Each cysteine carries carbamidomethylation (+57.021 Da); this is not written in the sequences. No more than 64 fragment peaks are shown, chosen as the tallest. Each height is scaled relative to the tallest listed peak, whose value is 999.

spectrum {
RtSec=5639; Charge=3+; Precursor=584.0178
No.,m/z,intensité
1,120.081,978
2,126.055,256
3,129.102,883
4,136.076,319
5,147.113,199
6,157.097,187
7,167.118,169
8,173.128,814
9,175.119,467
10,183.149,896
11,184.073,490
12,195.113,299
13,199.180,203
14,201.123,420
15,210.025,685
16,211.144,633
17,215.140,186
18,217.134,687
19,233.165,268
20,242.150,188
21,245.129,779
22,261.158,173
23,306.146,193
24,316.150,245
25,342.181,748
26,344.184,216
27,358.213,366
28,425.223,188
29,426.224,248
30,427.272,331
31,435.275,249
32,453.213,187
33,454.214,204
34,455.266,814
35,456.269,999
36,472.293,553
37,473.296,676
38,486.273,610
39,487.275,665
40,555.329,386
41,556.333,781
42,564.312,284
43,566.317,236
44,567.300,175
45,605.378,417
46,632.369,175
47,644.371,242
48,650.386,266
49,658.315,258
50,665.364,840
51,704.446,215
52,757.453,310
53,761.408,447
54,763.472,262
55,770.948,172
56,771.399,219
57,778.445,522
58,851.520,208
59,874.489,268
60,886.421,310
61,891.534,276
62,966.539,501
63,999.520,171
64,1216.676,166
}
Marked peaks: none made
Interpretation: unassigned
Measured neutral mass: 1749.032 Da

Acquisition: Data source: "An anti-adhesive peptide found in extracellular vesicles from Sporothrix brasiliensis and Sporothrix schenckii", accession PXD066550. In terms of species, the sample is from Sporothrix sp. The digesting enzyme was trypsin. Acquisition: HCD on Orbitrap Exploris 480.